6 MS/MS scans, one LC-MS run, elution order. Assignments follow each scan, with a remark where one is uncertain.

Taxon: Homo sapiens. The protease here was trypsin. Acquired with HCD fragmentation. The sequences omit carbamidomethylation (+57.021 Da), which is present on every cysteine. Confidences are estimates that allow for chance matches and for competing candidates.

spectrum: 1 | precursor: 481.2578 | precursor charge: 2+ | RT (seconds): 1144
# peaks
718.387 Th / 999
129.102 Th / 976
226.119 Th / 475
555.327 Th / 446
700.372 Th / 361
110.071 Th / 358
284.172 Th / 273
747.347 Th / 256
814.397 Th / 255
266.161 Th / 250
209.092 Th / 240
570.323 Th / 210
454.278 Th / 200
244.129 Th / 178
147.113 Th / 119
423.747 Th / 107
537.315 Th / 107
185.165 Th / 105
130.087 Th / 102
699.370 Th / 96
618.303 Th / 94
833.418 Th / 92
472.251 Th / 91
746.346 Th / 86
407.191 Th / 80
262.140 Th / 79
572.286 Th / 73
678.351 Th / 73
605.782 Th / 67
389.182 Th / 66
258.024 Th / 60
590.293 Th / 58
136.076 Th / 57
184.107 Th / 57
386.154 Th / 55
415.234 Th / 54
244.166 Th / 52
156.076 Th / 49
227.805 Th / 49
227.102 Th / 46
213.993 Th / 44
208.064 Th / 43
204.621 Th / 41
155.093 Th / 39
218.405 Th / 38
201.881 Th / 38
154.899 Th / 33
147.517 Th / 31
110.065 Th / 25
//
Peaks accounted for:
y1 +K 147.113
y2 +H 284.172
y4 +GL 454.278
y5 +T 555.327
y6 +Y 718.387
y7++ +K 423.747
b2 +DK 244.129
b3 +Y 407.191
b6 +TGL 678.351
y1-H2O 129.102
y1-NH3 130.087
y2-H2O 266.161
y5-H2O 537.315
y6-H2O 700.372
y7-NH3++ 415.234
b2-H2O 226.119
b2-NH3 227.102
b3-H2O 389.182
prec-H2O++ 472.251
immonium H 110.071
immonium Y 136.076
Likeliest peptide: DKYTGLHK (confidence 0.99)
Source protein: CUGBP Elav-like family member 3 (CELF3, Q5SZQ8)
Location: 41-48
Precursor neutral mass: 960.501 Da
Stretches of unproven order: G5-L6

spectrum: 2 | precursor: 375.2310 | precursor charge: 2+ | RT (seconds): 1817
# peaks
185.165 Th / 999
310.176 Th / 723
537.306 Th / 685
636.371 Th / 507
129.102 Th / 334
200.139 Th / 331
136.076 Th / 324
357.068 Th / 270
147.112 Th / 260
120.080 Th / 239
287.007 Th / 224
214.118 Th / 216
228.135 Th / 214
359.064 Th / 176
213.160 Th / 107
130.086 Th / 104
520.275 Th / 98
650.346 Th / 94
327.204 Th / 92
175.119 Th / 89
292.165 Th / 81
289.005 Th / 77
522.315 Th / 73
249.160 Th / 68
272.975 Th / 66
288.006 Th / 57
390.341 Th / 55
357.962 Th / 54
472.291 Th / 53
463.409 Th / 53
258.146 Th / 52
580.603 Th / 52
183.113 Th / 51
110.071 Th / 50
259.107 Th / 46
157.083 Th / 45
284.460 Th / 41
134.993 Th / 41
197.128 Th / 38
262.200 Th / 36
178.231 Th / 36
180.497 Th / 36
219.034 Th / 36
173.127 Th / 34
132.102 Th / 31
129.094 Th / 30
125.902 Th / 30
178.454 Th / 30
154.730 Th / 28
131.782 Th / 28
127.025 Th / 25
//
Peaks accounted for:
y1 +K 147.112
y2 +Y 310.176
y4 +NI 537.306
y5 +V 636.371
b2 +LV 213.160
b3 +N 327.204
y1-H2O 129.102
y1-NH3 130.086
y2-H2O 292.165
y4-NH3 520.275
a2 185.165
internal-NI-CO 200.139
internal-VN 214.118
internal-NI 228.135
immonium Y 136.076
Likeliest peptide: LVNIYK (confidence 0.80); alternatively LVNLYK (confidence 0.15)
These differ only by I and L, which have the same mass.
Precursor neutral mass: 748.447 Da

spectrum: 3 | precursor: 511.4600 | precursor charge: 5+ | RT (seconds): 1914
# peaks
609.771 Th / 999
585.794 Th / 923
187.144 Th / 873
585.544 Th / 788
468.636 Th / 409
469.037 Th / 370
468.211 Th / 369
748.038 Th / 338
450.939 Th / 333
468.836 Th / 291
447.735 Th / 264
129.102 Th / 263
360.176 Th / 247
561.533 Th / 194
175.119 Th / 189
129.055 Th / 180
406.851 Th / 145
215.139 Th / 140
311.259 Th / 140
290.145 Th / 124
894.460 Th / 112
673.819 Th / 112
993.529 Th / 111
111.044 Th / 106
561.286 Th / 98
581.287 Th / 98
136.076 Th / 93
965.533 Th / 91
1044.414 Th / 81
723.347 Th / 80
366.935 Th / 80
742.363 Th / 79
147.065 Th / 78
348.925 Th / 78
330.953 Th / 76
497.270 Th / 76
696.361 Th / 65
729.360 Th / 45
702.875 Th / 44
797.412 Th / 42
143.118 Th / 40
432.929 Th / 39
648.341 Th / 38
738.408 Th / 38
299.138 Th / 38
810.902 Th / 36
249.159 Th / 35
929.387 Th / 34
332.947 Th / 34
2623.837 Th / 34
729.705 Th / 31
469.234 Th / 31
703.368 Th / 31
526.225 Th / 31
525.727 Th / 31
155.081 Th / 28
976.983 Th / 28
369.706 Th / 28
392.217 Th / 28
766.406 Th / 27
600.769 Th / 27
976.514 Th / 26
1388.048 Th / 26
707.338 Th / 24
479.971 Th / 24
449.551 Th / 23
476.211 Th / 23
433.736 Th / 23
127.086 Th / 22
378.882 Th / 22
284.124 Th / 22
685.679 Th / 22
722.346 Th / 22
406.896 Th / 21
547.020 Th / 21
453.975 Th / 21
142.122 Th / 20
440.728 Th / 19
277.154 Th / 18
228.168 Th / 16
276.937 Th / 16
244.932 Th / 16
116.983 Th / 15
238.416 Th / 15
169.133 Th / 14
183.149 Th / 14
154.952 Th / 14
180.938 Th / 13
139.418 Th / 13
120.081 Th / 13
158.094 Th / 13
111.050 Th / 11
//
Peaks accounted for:
y1 +R 175.119
y2 +D 290.145
y4 +GE 476.211
y6++ +SR 360.176
y8++ +SE 468.211
y9++ +D 525.727
y11++ +PA 609.771
y11+++ 406.851
y12++ +K 673.819
y12+++ 449.551
y13++ +V 723.347
y20+++ 748.038
y21^5 +P 468.636
b2 +TL 215.139
y1-NH3 158.094
y11-H2O++ 600.769
a2 187.144
internal-PAD 284.124
y21^5 iso1 468.836
y21^5 iso2 469.037
y21^5 iso3 469.234
y9++ iso1 526.225
Likeliest peptide: TLPGMNRPIQVKPADSESRGEDR (confidence 0.90)
Source protein: CUGBP Elav-like family member 3 (CELF3, Q5SZQ8)
Location: 73-95
Precursor neutral mass: 2552.264 Da
Stretches of unproven order: T1-L2, G4-Q10, P13-A14, S16-E17, S18-R19, G20-E21

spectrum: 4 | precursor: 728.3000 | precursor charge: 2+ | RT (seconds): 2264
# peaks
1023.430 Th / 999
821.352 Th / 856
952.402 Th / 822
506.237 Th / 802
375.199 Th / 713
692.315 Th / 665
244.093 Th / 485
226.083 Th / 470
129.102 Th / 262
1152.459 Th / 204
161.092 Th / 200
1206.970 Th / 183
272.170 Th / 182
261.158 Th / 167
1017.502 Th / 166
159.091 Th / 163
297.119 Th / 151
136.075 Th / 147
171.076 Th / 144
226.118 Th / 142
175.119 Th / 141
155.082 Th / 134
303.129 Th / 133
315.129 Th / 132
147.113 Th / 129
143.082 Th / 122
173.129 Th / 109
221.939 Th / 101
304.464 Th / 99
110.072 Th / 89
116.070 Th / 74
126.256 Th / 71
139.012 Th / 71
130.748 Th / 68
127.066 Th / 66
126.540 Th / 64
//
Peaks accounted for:
y1 +K 147.113
y2 +N 261.158
y3 +N 375.199
y4 +M 506.237
y5 +W 692.315
y6 +E 821.352
y7 +M 952.402
y8 +A 1023.430
y9 +E 1152.459
b3 +STN 303.129
y1-H2O 129.102
b2-H2O 171.076
a2 161.092
internal-NE-H2O 226.083
internal-NE 244.093
internal-NEA-H2O 297.119
internal-NEA 315.129
immonium W 159.091
Likeliest peptide: STNEAMEWMNNK as its M+1 isotope (confidence 0.65); alternatively STN(deam)EAMEWMNNK (confidence 0.25)
The extra dalton could be deamidation or an isotope peak.
Source protein: Heat shock 70 kDa protein 4 (HSPA4, P34932)
Location: 737-748
Precursor neutral mass: 1454.585 Da (M+1 peak)

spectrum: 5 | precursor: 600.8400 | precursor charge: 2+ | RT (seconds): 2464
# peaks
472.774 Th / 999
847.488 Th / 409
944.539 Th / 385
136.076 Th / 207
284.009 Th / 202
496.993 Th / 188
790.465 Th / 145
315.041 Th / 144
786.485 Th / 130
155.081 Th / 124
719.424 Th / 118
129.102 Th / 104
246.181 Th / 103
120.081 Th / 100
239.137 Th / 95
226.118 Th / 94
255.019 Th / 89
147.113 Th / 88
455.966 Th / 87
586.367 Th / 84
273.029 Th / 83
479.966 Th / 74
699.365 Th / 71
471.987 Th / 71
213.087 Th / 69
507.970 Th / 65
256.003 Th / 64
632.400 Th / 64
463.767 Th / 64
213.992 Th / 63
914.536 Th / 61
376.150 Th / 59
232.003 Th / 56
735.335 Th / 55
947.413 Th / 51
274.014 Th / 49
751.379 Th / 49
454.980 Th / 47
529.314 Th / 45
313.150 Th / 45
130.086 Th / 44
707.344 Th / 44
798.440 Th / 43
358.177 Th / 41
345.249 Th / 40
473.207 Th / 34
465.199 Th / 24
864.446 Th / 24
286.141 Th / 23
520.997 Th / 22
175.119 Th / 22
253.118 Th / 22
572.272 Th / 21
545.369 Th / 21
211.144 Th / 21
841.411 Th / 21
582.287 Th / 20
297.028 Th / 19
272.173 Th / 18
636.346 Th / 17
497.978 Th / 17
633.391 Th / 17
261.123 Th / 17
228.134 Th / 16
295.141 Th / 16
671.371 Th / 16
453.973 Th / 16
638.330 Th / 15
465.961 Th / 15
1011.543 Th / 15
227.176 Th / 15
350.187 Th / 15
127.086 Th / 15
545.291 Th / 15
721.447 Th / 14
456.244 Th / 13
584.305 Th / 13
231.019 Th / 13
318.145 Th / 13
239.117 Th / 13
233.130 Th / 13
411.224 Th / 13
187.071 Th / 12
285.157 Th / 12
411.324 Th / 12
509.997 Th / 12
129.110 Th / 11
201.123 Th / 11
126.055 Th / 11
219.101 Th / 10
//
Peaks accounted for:
y1 +K 147.113
y2 +V 246.181
y3 +V 345.249
y5 +SL 545.369
y6 +S 632.400
y7 +S 719.424
y8 +A 790.465
y9 +G 847.488
y10 +P 944.539
y10++ 472.774
y11++ +L 529.314
b4 411.224
y1-H2O 129.102
y1-NH3 130.086
y10-H2O++ 463.767
b2-H2O 239.137
internal-PG-CO 127.086
internal-PG 155.081
internal-SL 201.123
internal-LP 211.144
internal-PGA 226.118
internal-PGAS 313.150
Likeliest peptide: (ac)-TLPGASSSLVVK (confidence 0.90)
Source protein: CUGBP Elav-like family member 3 (CELF3, Q5SZQ8)
Location: 160-171
Precursor neutral mass: 1199.665 Da
Stretches of unproven order: S8-L9

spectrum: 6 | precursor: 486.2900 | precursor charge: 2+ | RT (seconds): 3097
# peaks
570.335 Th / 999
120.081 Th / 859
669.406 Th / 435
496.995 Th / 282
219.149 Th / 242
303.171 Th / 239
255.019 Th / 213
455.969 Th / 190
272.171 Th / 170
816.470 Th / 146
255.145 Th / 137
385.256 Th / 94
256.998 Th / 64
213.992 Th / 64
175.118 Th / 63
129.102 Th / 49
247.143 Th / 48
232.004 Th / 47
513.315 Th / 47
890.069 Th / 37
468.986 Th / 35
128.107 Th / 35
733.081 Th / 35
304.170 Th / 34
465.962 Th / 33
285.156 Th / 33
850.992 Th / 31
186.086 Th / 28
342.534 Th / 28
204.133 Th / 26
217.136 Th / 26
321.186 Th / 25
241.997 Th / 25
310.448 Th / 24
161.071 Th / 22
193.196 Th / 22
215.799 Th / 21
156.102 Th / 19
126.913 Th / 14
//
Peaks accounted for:
y1 +R 175.118
y2 +P 272.171
y3 +I 385.256
y4 +Q 513.315
y5 +G 570.335
y6 +V 669.406
y7 +F 816.470
b1 +(ac)-L 156.102
b2 +F 303.171
y2-NH3 255.145
b2-H2O 285.156
a1 128.107
internal-GQ 186.086
internal-FV-CO 219.149
internal-FV 247.143
immonium F 120.081
Likeliest peptide: (ac)-LFVGQIPR (confidence 0.90)
Precursor neutral mass: 970.565 Da
Stretches of unproven order: none